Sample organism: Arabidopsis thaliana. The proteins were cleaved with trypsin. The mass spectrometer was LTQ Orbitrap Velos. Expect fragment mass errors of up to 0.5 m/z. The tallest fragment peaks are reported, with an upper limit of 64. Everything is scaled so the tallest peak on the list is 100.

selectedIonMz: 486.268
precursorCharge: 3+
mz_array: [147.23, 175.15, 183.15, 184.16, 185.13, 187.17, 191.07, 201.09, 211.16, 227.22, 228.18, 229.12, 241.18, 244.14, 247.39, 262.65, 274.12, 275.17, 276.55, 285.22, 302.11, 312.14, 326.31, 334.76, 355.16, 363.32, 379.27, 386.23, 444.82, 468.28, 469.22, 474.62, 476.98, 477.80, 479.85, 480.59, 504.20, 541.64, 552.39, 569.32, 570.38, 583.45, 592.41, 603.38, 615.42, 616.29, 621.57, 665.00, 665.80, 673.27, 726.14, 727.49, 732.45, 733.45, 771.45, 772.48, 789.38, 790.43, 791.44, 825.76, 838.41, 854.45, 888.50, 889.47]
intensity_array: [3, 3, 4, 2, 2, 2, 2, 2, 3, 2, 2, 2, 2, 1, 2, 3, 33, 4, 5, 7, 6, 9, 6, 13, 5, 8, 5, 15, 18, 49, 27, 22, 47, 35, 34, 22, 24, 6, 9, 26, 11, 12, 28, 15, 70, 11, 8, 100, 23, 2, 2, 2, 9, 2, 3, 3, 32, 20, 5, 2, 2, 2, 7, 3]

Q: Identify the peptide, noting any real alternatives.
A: {"KVFGHVGEVTEVR": 0.99}

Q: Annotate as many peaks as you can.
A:
175.15 → y1 +R
274.12 → y2 +V
504.20 → y4 +TE
603.38 → y5 +V
302.11 → y5^2
732.45 → y6 +E
789.38 → y7 +G
888.50 → y8 +V
444.82 → y8^2
615.42 → y11^2 +FGH
665.00 → y12^2 +V
569.32 → b5
285.22 → b5^2
334.76 → b6^2 +V
363.32 → b7^2 +G
854.45 → b8 +E
476.98 → b9^2 +V
592.41 → b11^2 +TE
211.16 → b2-17
468.28 → b9-18^2
583.45 → b11-18^2
386.23 → y3-17 or y7-18^2
480.59 → p-18^3
570.38 → b5 13C
733.45 → y6 13C
790.43 → y7 13C
889.47 → y8 13C

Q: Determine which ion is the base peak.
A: The signal at m/z 665.00 corresponds to y12^2, namely the last 12 residues (VFGHVGEVTEVR), charge 2+.